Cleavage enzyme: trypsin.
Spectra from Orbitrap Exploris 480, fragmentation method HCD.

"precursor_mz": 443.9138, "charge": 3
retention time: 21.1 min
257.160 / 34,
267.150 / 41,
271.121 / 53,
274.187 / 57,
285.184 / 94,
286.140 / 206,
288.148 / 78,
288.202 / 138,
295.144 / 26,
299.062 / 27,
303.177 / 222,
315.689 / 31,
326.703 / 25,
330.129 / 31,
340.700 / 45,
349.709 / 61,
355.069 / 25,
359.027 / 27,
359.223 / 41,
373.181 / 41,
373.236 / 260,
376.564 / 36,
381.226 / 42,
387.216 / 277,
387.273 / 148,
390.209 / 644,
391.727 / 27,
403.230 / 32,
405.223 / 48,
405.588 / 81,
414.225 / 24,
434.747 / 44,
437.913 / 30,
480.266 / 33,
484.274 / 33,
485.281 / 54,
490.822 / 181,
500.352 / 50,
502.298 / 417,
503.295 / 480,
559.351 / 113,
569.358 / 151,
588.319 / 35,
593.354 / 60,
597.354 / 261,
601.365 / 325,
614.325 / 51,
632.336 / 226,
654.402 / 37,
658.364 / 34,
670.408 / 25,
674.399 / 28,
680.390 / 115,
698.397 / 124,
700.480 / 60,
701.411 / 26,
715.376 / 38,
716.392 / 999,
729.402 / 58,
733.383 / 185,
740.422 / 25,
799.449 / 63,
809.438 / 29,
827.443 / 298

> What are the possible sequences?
{"MRVPITELSGAR": 0.99}

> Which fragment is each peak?
271.121 -> b2-NH3, 288.148 -> b2, 303.177 -> y3, 340.700 -> b6-H2O 2+, 359.223 -> a3, 373.181 -> y4-NH3, 387.216 -> b3, 390.209 -> y4, 405.223 -> b7-H2O 2+, 414.225 -> b7 2+, 437.913 -> p-H2O 3+, 484.274 -> b4, 485.281 -> y5-H2O, 503.295 -> y5, 569.358 -> a5, 597.354 -> b5, 614.325 -> y6-H2O, 632.336 -> y6, 670.408 -> a6, 680.390 -> b6-H2O, 698.397 -> b6, 715.376 -> y7-H2O, 733.383 -> y7, 799.449 -> a7, 809.438 -> b7-H2O, 827.443 -> b7

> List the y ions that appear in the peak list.
y3, y4, y5, y6 and y7.

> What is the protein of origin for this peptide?
Endonuclease MutS2 (mutS2, Q1D4Q8), residues 677 to 688.

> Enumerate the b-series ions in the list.
b2, b3, b4, b5, b6 and b7.